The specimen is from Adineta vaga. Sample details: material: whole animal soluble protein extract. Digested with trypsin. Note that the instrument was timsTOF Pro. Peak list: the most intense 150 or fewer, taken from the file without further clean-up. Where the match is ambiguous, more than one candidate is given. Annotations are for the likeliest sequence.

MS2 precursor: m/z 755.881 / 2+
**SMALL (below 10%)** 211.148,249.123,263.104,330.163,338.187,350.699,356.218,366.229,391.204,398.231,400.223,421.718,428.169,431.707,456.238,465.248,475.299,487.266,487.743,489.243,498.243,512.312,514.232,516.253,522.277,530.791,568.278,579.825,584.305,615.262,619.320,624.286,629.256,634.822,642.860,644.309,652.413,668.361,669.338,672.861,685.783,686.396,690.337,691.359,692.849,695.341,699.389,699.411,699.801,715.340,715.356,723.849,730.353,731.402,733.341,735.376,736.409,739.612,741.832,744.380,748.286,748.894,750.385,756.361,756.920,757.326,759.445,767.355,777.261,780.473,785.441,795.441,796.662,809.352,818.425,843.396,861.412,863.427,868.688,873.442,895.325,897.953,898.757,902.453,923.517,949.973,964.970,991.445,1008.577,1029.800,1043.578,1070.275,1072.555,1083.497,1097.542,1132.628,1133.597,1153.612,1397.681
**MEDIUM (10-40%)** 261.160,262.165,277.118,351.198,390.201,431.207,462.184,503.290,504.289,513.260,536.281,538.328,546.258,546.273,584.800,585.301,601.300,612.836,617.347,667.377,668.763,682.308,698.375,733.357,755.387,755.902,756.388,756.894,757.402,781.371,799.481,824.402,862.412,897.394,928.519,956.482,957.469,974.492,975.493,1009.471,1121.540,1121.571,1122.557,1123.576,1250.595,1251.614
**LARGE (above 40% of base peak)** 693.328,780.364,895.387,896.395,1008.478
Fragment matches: [(489.243, "y4"), (546.258, "y5 +G"), (693.328, "y6 +F"), (780.364, "y7 +S"), (895.387, "y8 +D"), (1008.478, "y9 +L"), (1121.571, "y10 +L"), (1250.595, "y11 +E"), (1397.681, "y12 +F"), (261.160, "b2 +LF"), (390.201, "b3 +E"), (503.290, "b4 +L"), (731.402, "b6 +LD"), (818.425, "b7 +S"), (991.445, "y9-NH3"), (690.337, "y12-H2O^2"), (356.218, "ELL internal"), (391.204, "b3 M+1"), (504.289, "b4 M+1"), (781.371, "y7 M+1"), (896.395, "y8 M+1"), (897.394, "y8 M+2")]
Suggested sequence: LFELLDSFGEANR
Reliability: 99%
Molecular formula: C68H103N17O22
Bond coverage: 9 of 12
Residues the ladder does not order: E10-R13